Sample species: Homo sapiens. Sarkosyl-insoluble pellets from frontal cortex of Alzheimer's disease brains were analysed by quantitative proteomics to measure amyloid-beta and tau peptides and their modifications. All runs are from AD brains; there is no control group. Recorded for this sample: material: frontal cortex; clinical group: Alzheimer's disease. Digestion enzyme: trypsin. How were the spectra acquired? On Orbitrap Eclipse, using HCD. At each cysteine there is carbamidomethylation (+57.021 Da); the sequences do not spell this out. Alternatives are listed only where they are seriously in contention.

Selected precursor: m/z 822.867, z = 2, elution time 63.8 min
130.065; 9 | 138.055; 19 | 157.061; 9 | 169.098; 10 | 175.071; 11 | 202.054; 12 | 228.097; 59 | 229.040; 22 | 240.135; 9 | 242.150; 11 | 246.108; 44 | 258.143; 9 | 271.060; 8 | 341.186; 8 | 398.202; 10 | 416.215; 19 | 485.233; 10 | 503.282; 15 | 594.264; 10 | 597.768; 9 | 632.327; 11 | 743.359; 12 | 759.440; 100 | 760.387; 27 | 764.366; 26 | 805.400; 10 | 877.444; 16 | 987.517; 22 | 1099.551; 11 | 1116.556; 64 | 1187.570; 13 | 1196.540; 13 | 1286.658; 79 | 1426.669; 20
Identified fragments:
764.37,y7
1426.67,y13
416.22,y4-H2O
877.44,y8
1196.54,y11
594.26,y5
Interpretation: AM[Oxidation]TEDGFLAVCSEAK
Assignment confidence: probable, 90%
Mods: oxidation on M2 | Elemental formula: C68H109N17O26S2 | Theoretical neutral mass: 1643.7171 Da | Matched intensity: 14% | Backbone bonds with an ion: 5 of 14 | Precursor neutral mass: 1643.719 Da | Order not shown by the fragments: A1-M2, T3-E4, D5-F7, A9-V10, C11-K15